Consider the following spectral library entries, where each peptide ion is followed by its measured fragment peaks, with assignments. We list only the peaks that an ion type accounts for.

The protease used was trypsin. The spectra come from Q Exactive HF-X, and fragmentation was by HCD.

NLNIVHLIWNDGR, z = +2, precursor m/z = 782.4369
110.073 121 imm. H
158.095 57 y1-NH3
175.121 289 y1
200.142 471 a2
228.137 970 b2
232.144 697 y2
314.185 89 a3
325.155 86 b3-NH3
327.208 82 int NIV
342.182 621 b3
350.222 63 int IVH
455.267 404 b4
461.217 95 y4
505.769 176 y8 2+
537.310 76 b5-NH3
554.335 76 b5
647.297 377 y5
668.867 189 y11 2+
691.398 182 b6
760.382 445 y6
804.487 197 b7
873.468 552 y7
917.573 99 b8
992.526 99 y8-H2O
1010.530 999 y8
1109.599 667 y9
1222.683 142 y10
1319.714 121 y11-NH3
1332.726 101 b11
1336.725 141 y11
Certainty: confident

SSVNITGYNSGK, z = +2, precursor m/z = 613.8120
101.109 29 imm. K
129.104 558 y1-H2O
130.088 84 y1-NH3
136.078 80 imm. Y
147.079 121 a2
147.115 178 y1
157.063 41 b2-H2O
175.074 200 b2
186.126 52 y2-H2O
200.142 139 int NI-CO
202.084 32 int NS
204.137 64 y2
214.122 241 int VN
215.143 48 int IT
228.137 116 int NI
256.133 353 b3-H2O
274.143 77 b3
283.145 34 int SVN-H2O
291.170 114 y3
301.153 46 int SVN
327.206 32 int VNI
370.177 43 b4-H2O
371.159 52 b4-NH3
388.188 250 b4
405.215 142 y4
473.281 51 a5
501.270 86 b5
568.279 83 y5
605.304 55 precursor-NH3 2+
625.302 408 y6
708.339 43 y7-H2O
709.330 46 y7-NH3
726.351 999 y7
839.436 283 y8
936.455 87 b9
953.481 429 y9
1052.551 67 y10
Certainty: confident